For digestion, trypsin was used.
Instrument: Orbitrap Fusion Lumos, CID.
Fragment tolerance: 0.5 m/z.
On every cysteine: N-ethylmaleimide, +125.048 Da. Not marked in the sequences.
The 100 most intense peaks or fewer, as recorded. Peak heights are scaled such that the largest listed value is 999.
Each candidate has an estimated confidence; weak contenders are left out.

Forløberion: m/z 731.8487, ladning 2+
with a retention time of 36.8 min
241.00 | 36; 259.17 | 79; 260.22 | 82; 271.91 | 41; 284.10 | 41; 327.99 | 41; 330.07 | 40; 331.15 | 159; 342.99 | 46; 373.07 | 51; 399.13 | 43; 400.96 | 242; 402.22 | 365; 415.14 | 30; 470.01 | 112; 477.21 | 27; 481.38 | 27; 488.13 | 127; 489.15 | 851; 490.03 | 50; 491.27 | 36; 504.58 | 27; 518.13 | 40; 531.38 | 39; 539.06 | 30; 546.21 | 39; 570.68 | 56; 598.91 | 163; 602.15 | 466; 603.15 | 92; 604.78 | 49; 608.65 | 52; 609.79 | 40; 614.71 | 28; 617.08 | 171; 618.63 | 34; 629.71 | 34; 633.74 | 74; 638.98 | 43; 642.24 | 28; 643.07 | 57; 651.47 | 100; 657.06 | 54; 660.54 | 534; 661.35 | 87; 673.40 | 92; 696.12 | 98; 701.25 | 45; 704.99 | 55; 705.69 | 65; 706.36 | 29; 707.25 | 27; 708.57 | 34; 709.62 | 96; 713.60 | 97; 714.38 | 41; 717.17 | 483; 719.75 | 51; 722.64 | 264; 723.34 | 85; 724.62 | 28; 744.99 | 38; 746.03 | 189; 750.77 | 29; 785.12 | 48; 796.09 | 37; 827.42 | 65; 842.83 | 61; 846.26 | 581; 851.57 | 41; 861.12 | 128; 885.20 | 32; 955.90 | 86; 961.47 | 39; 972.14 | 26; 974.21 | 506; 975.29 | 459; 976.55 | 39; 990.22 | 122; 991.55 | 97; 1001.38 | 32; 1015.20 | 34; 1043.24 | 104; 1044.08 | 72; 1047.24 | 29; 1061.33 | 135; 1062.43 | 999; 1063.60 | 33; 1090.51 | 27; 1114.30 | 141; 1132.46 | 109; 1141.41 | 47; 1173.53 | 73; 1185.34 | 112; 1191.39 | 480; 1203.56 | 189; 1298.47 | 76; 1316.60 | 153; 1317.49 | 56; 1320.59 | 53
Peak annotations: y(2) = 260.22 | y(3) = 331.15 | y(4) = 402.22 | y(5) = 489.15 | y(6) = 602.15 | y(7) = 717.17 | y(8) = 846.26 | y(9) = 975.29 | y(10) = 1062.43 | y(11) = 1191.39 | y(12) = 1320.59 | y(12)^2+ = 660.54 | y(13)^2+ = 696.12 | b(3) = 271.91 | b(4) = 400.96 | b(5) = 488.13 | b(6) = 617.08 | b(7) = 746.03 | b(8) = 861.12 | b(9) = 974.21 | b(10) = 1061.33 | b(11) = 1132.46 | b(12) = 1203.56 | b(13) = 1316.60 | b(5)-H2O = 470.01 | b(6)-H2O = 598.91 | b(10)-H2O = 1043.24 | b(11)-H2O = 1114.30 | b(12)-H2O = 1185.34 | b(13)-H2O = 1298.47 | a(4) = 373.07 | prec-H2O^2+ = 722.64 | y(5) M+1 = 490.03 | y(6) M+1 = 603.15 | b(10)-H2O M+1 = 1044.08 | y(10) M+1 = 1063.60 | b(13) M+1 = 1317.49
Assignment: AAEESEEDISAALK
How sure: 0.99
Other contenders: none in contention
Modifications: none
Calculated monoisotopic mass: 1461.6835 Da
Explained intensity: 74%
Cleavages seen: 13 of 13
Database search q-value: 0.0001
Precursor neutral mass: 1461.683 Da
Order not shown by the fragments: none